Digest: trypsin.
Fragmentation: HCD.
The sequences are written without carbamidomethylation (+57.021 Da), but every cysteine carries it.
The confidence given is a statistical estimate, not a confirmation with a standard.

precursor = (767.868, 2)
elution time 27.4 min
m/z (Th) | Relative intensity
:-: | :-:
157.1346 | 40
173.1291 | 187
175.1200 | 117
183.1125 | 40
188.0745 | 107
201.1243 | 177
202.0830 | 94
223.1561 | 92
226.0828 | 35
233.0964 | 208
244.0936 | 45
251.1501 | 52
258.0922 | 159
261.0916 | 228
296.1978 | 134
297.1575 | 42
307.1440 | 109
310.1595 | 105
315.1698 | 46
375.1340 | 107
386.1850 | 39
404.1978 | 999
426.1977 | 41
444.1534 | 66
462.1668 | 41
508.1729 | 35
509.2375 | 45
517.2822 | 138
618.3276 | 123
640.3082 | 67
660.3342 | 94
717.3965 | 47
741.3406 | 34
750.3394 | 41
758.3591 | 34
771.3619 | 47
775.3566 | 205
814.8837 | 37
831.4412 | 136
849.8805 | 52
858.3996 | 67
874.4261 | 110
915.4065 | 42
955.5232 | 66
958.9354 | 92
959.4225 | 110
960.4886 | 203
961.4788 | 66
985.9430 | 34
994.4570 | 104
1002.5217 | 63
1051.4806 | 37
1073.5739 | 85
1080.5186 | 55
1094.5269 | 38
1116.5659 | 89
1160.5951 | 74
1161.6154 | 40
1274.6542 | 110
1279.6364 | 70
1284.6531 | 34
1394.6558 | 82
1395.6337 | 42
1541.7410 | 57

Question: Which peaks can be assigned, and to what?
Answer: internal SL-CO (173.1291); internal SL-H2O (183.1125); internal SL (201.1243); internal NS (202.0830); internal EN-H2O (226.0828); a2 (233.0964); internal EN (244.0936); internal PC (258.0922); b2 (261.0916); internal NSL-H2O (297.1575); y2 (307.1440); internal NSL (315.1698); b3 (375.1340); y3-H2O (386.1850); y3 (404.1978); b4-H2O (444.1534); b4 (462.1668); y4 (517.2822); y5 (618.3276); y6 (717.3965); y7 (831.4412); y8 (960.4886); y9 (1073.5739); y10 (1160.5951); y11 (1274.6542)

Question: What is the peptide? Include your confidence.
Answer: MENSLENVTLPCK (99%)

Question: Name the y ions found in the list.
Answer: y2, y3, y4, y5, y6, y7, y8, y9, y10 and y11.

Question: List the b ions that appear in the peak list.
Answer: b2, b3 and b4.

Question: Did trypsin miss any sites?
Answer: It has none.